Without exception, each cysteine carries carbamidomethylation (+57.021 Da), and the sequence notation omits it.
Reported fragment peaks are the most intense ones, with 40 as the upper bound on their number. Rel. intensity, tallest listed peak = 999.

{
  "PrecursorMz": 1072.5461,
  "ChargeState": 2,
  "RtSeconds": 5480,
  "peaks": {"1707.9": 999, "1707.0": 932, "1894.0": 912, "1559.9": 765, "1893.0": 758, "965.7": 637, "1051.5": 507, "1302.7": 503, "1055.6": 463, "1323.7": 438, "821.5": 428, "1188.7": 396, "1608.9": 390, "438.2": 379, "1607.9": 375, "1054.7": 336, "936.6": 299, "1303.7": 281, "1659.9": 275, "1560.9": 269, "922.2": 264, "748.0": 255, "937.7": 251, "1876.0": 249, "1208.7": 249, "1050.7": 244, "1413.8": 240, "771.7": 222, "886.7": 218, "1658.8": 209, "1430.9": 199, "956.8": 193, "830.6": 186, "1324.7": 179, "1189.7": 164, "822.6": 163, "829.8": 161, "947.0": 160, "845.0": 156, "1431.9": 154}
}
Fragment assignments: y3 438.2; y7 821.5; y8 936.6; y9 1051.5; y10 1188.7; y11 1302.7; y12 1430.9; y13 1559.9; y14 1658.8; y15^2 886.7; y16^2 922.2; y17^2 965.7; b11 1208.7; b12 1323.7; b14^2 748.0; b15 1607.9; b16 1707.0; b17 1893.0; b17^2 947.0; y12-17 1413.8; y13-18^2 771.7; b16-18^2 845.0; b17-17 1876.0; y17-18^2 or b9 956.8; y7 isotope 822.6; y10 isotope 1189.7; y11 isotope 1303.7; b12 isotope 1324.7; y12 isotope 1431.9; y13 isotope 1560.9; b15 isotope 1608.9; b16 isotope 1707.9; b17 isotope 1894.0
Sequence: TLSAIVEQNHDDNGIVWPK[Label:13C(6)15N(2)], 0.99
Modifications: a heavy SILAC label on K19
Calculated mass: 2143.0789 Da
Error: -0.6 ppm
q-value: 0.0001
Protein match: Proline--tRNA ligase (proS, A6QGG3)
Position in protein: 447-465
Measured neutral mass: 2143.078 Da

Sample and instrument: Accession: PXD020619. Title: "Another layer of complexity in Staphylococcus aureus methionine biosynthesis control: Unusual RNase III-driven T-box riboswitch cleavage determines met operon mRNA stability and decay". Organism(s): Staphylococcus aureus subsp. aureus str. Newman. Enzymatic digestion was performed using trypsin. MS/MS fragmentation: CID. Fragment tolerance: 0.5 m/z.